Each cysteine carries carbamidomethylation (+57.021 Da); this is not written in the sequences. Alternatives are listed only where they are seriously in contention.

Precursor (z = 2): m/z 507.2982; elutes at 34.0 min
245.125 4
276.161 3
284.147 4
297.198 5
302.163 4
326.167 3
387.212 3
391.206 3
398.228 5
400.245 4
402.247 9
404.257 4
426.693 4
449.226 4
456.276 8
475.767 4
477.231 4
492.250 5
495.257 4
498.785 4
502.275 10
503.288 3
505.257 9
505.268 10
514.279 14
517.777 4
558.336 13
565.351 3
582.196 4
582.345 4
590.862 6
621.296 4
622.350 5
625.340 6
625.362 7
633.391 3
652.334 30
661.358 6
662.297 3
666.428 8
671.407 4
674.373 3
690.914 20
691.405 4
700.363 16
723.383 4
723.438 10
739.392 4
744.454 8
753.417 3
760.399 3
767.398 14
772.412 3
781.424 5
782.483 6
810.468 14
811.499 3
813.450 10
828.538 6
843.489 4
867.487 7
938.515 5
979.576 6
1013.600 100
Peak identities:
precursor: 1013.600
b_7: 810.468
y_6: 558.336
b_6: 723.438
b_3: 456.276
b_8: 867.487
precursor-NH3²⁺: 498.785
y_7: 671.407
b_2-NH3: 326.167
Ranked matches:
#1 WRIPLGSGK: 90%
Backbone bonds with an ion: 5 of 8
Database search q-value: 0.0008
Order taken from the database: W1-R2, P4-G6

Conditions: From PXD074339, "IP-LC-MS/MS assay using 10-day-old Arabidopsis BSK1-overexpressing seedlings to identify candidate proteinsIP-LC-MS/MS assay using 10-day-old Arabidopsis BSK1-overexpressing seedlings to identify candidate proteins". The sample is from Arabidopsis thaliana. Conditions of this sample: material: seedlings; time: 10 days; extract: anti-GFP immunoprecipitation. The digesting enzyme was trypsin. Spectra from timsTOF Pro, fragmentation method CID.